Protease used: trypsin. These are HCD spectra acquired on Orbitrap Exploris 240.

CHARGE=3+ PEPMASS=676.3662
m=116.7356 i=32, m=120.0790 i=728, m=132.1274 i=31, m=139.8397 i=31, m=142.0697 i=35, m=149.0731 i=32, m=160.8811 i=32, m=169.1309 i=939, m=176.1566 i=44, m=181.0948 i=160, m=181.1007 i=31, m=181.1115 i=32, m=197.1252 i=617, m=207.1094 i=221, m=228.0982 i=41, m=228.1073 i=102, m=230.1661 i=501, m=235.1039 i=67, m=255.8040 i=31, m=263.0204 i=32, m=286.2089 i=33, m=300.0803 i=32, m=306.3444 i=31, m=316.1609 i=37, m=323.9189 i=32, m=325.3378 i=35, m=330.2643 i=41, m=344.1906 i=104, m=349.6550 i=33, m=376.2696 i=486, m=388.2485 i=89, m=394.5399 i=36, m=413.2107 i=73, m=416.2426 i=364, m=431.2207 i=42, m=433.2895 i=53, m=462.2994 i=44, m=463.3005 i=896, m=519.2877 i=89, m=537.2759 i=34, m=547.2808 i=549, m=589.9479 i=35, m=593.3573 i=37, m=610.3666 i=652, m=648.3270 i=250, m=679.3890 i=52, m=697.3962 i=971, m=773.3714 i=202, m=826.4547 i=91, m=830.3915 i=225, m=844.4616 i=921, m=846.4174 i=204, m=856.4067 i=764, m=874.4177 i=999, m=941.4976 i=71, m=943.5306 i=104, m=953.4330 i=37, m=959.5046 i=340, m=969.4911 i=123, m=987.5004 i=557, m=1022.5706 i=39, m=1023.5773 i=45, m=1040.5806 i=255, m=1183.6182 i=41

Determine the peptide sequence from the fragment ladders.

With m/z 676.3662 and charge 3+, the precursor has a neutral mass of 2026.077 Da.

The y ions, taken from the C-terminus, build up from water plus a proton (19.018):
y1 376.2696: +357.2518 = K(+229.16)
y2 463.3005: +87.0309 = S
y3 610.3666: +147.0661 = F
y4 697.3962: +87.0296 = S
y5 844.4616: +147.0654 = F
y6 943.5306: +99.0690 = V
y7 1040.5806: +97.0500 = P
Mass difference, last y ion to MH+: 986.50 = an unresolved gap

For the b series, read from the N-terminus and start from a proton (1.007):
b1 416.2426: +415.2353 = W with the terminal +229.16
b2 547.2808: +131.0382 = M
b4 773.3714: +226.0906 = a gap (could be E + P, in either order)
b5 874.4177: +101.0463 = T
b6 987.5004: +113.0827 = L/I
b8 1183.6182: +196.1178 = a gap (could be P + V, in either order)

Reading, N- to C-terminus: (+229.16)-WM<gap 226.0906>TLPVFSFSK(+229.16) (unresolved stretches are given as masses). Leu and Ile weigh the same, so both are written L.

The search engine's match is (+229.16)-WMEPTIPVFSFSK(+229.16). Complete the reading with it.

226.0906 = EP (calculated 226.095)
Its calculated mass is 2026.100 Da, and the precursor gives 2026.077.

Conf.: confident, 99%
Annotated peaks: y1 at 376.2696, y2 at 463.3005, y3 at 610.3666, y4 at 697.3962, y5 at 844.4616, y6 at 943.5306, y7 at 1040.5806, b1 at 416.2426, b2 at 547.2808, b4 at 773.3714, b5 at 874.4177, b6 at 987.5004, b8 at 1183.6182, y4-18 at 679.3890, y5-18 at 826.4547, y7-18 at 1022.5706, b5-18 at 856.4067, b6-18 at 969.4911, a1 at 388.2485, a2 at 519.2877, a3 at 648.3270, a6 at 959.5046, internal-PV-28 at 169.1309, internal-PV at 197.1252, internal-FS-28 at 207.1094, internal-FS at 235.1039, internal-PVF at 344.1906, internal-PVFS at 431.2207, imm. F at 120.0790, tag ion at 230.1661, y7-18 M+1 at 1023.5773